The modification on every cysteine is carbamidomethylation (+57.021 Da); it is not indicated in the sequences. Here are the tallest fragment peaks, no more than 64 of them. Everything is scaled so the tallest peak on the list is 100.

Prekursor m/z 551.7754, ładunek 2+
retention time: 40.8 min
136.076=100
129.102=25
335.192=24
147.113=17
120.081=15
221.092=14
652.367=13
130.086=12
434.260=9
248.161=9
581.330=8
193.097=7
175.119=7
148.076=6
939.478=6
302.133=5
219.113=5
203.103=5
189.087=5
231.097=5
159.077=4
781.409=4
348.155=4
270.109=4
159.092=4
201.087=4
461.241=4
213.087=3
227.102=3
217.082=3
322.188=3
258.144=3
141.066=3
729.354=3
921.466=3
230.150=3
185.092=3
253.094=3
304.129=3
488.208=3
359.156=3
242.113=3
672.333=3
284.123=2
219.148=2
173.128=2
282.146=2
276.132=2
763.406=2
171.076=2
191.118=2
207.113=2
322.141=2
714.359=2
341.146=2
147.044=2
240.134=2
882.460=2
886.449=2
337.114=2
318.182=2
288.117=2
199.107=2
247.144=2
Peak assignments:
- y1, 147.113
- y2, 248.161
- y3, 335.192
- y4, 434.260
- y5, 581.330
- y6, 652.367
- y7, 781.409
- y8, 882.460
- y9, 939.478
- b2, 221.092
- b3, 322.141
- y1-H2O, 129.102
- y1-NH3, 130.086
- y2-H2O, 230.150
- y9-H2O, 921.466
- y9-H2O^2, 461.241
- b3-H2O, 304.129
- a2, 193.097
- int. GT-H2O, 141.066
- int. GT, 159.077
- int. ST-H2O, 171.076
- int. ST, 189.087
- int. AF-CO, 191.118
- int. EA, 201.087
- int. TE-CO, 203.103
- int. TE-H2O, 213.087
- int. AF, 219.113
- int. FV-CO, 219.148
- int. TE, 231.097
- int. FV, 247.144
- int. GTE-H2O, 270.109
- int. TEA-H2O, 284.123
- int. GTE, 288.117
- int. TEA, 302.133
- int. AFV, 318.182
- int. EAF, 348.155
- int. GTEA, 359.156
- imm F, 120.081
- imm Y, 136.076
Suggested sequence: YGTEAFVSTK [99%]
Molecular formula: C50H75N11O17 | Explained intensity: 83% | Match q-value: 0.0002 | From protein: Transporter gate domain protein (TDE_2325, Q73K94) | Location: 189-198 | Organism: Treponema denticola | Order not shown by the fragments: none

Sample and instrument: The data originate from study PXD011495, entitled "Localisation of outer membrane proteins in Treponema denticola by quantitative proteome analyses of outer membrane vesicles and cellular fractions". Sample species: Treponema denticola ATCC 35405. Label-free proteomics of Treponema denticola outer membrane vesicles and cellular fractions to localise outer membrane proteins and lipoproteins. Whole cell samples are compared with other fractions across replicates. The sample: strain: ATCC 35405. Digestion enzyme: trypsin. Spectrometer: Q Exactive.